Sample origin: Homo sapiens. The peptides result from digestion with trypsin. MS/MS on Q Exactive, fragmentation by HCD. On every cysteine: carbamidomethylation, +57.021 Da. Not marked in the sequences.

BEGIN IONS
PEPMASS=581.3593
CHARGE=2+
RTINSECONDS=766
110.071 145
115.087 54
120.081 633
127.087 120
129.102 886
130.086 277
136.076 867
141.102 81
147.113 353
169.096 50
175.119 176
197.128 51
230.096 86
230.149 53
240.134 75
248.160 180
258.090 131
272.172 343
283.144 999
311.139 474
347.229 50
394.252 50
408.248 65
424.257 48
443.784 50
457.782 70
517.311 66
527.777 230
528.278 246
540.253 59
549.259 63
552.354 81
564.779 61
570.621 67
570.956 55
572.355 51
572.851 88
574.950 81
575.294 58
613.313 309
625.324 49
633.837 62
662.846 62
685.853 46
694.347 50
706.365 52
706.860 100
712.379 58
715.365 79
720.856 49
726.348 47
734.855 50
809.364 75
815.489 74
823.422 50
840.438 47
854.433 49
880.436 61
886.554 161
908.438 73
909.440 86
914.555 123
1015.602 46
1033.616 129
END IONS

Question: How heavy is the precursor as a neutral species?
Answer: In daltons, 1160.704, from (m/z − 1.00728) × 2.

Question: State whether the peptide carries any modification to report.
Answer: No modifications to list.

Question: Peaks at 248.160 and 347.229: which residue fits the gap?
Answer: A residue mass of 99.068, that of valine (V), matches the observed gap of 99.069.

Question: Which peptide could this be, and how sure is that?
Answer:
  KFANRVVVTK: 99%

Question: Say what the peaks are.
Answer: imm. F (120.081), y1-H2O+ (129.102), y1-NH3+ (130.086), y1+ (147.113), y2-H2O+ (230.149), y2+ (248.160), y3+ (347.229), b7++ (408.248), b8++ (457.782), y9++ (517.311), parent-H2O++ (572.355), b7+ (815.489), y8+ (886.554), b8+ (914.555), b9+ (1015.602), y9+ (1033.616)

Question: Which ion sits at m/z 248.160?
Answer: m/z 248.160 is identified as y2+, representing the last 2 residues (TK), charge 1+.

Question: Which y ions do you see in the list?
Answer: y1, y2, y3, y8 and y9.